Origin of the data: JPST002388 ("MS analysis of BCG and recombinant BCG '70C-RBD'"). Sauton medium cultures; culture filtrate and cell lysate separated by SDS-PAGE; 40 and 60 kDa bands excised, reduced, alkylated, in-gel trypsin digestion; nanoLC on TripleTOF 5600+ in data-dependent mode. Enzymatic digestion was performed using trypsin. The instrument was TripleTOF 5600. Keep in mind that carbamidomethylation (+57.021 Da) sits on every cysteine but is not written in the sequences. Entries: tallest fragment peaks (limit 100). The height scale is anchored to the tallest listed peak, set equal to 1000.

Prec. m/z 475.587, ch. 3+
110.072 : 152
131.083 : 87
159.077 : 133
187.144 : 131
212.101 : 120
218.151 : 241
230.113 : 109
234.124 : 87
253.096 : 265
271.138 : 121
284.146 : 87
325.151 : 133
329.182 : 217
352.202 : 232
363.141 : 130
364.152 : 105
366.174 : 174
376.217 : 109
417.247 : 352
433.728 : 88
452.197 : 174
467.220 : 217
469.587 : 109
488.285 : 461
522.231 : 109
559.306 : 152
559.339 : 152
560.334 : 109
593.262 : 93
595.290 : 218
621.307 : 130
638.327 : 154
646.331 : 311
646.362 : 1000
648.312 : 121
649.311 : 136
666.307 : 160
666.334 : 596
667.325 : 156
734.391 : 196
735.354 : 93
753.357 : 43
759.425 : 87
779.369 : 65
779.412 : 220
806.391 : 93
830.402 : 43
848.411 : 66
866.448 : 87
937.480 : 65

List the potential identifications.
TLHDQALSAAAQAK
Confidence: near certain, 99%

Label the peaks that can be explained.
imm. H = 110.07, int(SA-CO) = 131.08, int(SA) = 159.08, a2 = 187.14, y2 = 218.15, int(HD) = 253.10, b6-NH3 2+ = 325.15, y3-NH3 = 329.18, b3 = 352.20, y4 = 417.25, b8 2+ = 433.73, b4 = 467.22, parent-H2O 3+ = 469.59, y5 = 488.29, b5 = 595.29, a6 = 638.33, y7 = 646.36, b6-H2O = 648.31, b6-NH3 = 649.31, b6 = 666.33, y8 = 759.43, b7 = 779.41, b8-H2O = 848.41, b8 = 866.45, b9 = 937.48

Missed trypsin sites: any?
No missed cleavages.

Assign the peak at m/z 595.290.
m/z: 595.290 | Ion: b5 | Description: the first 5 residues (TLHDQ), charge 1+

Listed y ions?
y2, y4, y5, y7 and y8.

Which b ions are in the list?
b3, b4, b5, b6, b7, b8 and b9.